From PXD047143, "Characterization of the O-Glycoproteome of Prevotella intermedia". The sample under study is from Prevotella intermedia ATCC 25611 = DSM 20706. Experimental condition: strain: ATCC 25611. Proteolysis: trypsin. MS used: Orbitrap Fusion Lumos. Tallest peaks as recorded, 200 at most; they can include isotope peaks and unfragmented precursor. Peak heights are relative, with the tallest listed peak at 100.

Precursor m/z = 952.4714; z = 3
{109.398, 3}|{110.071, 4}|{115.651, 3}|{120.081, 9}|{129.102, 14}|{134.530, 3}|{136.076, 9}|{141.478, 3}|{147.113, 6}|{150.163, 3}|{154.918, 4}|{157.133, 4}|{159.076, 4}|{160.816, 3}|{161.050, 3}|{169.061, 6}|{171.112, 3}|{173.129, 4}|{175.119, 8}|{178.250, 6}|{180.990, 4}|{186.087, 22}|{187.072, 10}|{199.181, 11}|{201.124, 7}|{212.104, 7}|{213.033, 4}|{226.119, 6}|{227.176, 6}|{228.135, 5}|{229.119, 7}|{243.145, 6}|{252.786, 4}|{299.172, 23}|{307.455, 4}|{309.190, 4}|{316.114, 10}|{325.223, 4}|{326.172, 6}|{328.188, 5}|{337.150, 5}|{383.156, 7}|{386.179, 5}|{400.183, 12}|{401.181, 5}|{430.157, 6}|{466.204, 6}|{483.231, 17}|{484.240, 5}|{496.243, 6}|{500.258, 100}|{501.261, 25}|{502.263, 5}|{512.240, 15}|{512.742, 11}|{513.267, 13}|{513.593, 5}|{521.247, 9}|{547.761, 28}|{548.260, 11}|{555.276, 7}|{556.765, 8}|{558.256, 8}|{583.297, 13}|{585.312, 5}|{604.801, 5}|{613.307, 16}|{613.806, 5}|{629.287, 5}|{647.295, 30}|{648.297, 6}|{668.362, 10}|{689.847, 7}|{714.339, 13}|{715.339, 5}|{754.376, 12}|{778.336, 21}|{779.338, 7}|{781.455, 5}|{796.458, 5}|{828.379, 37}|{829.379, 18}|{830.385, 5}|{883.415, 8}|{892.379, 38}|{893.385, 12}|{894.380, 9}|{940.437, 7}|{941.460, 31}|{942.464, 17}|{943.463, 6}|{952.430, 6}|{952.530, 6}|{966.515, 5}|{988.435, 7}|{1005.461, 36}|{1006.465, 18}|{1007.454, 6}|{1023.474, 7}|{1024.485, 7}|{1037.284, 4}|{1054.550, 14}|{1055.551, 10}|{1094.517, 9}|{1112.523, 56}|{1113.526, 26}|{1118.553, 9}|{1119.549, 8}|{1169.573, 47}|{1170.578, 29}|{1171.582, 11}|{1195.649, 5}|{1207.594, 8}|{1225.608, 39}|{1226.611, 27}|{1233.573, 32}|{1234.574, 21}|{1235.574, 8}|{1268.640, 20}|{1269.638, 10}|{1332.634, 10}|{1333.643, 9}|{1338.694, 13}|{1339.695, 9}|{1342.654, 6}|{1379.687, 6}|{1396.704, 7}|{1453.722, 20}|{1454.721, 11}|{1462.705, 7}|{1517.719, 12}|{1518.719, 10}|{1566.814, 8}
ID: DAENKPVEGTAILGQVDILNMM[Oxidation]PNNR
P(correct): 98%
Modifications: oxidation on M22 | Chemical formula: C119H199N35O42S2 | Intensity explained: 82% | Cleavages seen: 20 of 25 | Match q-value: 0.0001 | Measured neutral mass: 2854.392 Da | Order not fixed by the main ion series: D1-A2, P6-V7, G14-Q15, P23-N25
Peak labels: 159.076: a2; 169.061: b2-H2O; 171.112: internal LG; 175.119: y1; 186.087: internal GQ; 187.072: b2; 199.181: internal IL-CO; 201.124: internal VE-CO; 212.104: internal PN; 227.176: internal IL; 228.135: internal QV; 229.119: internal VE; 243.145: internal NK; 299.172: internal LGQ; 316.114: b3; 325.223: internal KPV; 326.172: internal PVE; 328.188: internal VDI; 386.179: y3-NH3; 400.183: internal GQVD; 430.157: b4; 483.231: y4-NH3; 484.240: internal PVEGT; 500.258: y4; 501.261: y4 M+1; 502.263: y4 M+2; 512.240: b10-H2O^2; 512.742: b10-H2O^2 M+1; 521.247: b10^2; 547.761: b11-H2O^2; 548.260: b11-H2O^2 M+1; 555.276: internal PVEGTA; 556.765: b11^2; 558.256: b5; 583.297: y5-CH4SO; 613.307: b12^2; 613.806: b12^2 M+1; 647.295: y5; 648.297: y5 M+1; 689.847: b14-NH3^2; 714.339: y6-CH4SO; 715.339: y6-CH4SO M+1; 754.376: b7; 778.336: y6; 779.338: y6 M+1; 828.379: y7-CH4SO; 829.379: y7-CH4SO M+1; 830.385: y7-CH4SO M+2; 883.415: b8; 892.379: y7; 893.385: y7 M+1; 940.437: b9; 941.460: y8-CH4SO; 942.464: y8-CH4SO M+1; 943.463: y8-CH4SO M+2; 988.435: y8-NH3; 1005.461: y8; 1006.465: y8 M+1; 1023.474: b10-H2O; 1024.485: b10-H2O M+1; 1054.550: y9-CH4SO; 1055.551: y9-CH4SO M+1; 1094.517: b11-H2O; 1112.523: b11; 1113.526: b11 M+1; 1118.553: y9; 1119.549: y9 M+1; 1169.573: b22-H2O^2; 1207.594: b12-H2O; 1225.608: b12; 1226.611: b12 M+1; 1233.573: y10; 1234.574: y10 M+1; 1235.574: y10 M+2; 1268.640: y11-CH4SO; 1269.638: y11-CH4SO M+1; 1332.634: y11; 1333.643: y11 M+1; 1338.694: b13; 1339.695: b13 M+1; 1396.704: y12-CH4SO; 1453.722: y13-CH4SO; 1454.721: y13-CH4SO M+1; 1517.719: y13; 1518.719: y13 M+1; 1566.814: y14-CH4SO